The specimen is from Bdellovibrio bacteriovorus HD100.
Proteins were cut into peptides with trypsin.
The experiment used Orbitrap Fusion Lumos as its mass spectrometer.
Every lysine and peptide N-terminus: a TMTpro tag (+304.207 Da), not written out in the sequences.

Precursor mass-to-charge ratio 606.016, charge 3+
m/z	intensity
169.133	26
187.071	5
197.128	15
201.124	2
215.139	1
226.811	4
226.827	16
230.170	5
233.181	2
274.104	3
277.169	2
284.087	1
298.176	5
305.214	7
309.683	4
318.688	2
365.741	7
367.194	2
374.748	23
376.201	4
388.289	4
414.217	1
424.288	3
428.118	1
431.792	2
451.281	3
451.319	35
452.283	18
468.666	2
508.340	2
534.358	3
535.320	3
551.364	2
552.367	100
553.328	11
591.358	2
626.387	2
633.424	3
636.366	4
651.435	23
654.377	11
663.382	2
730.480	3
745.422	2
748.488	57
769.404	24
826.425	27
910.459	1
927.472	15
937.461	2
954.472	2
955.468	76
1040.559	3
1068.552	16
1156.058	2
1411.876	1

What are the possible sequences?
  FTTDGELPVTK, probability 0.99

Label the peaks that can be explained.
internal-PV-CO (169.133); internal-GE (187.071); internal-PV (197.128); internal-VT (201.124); internal-TDG (274.104); internal-PVT (298.176); cleaved tag (305.214); y4-H2O++ (365.741); y4++ (374.748); a1+ (424.288); y1+ (451.319); b1+ (452.283); y2-H2O+ (534.358); b2-H2O+ (535.320); y2+ (552.367); b2+ (553.328); a3+ (626.387); y3-H2O+ (633.424); b3-H2O+ (636.366); y3+ (651.435); b3+ (654.377); y4-H2O+ (730.480); y4+ (748.488); b4+ (769.404); b5+ (826.425); a6+ (927.472); b6-H2O+ (937.461); b6+ (955.468); a7+ (1040.559); b7+ (1068.552)

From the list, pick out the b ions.
b1, b2, b3, b4, b5, b6 and b7.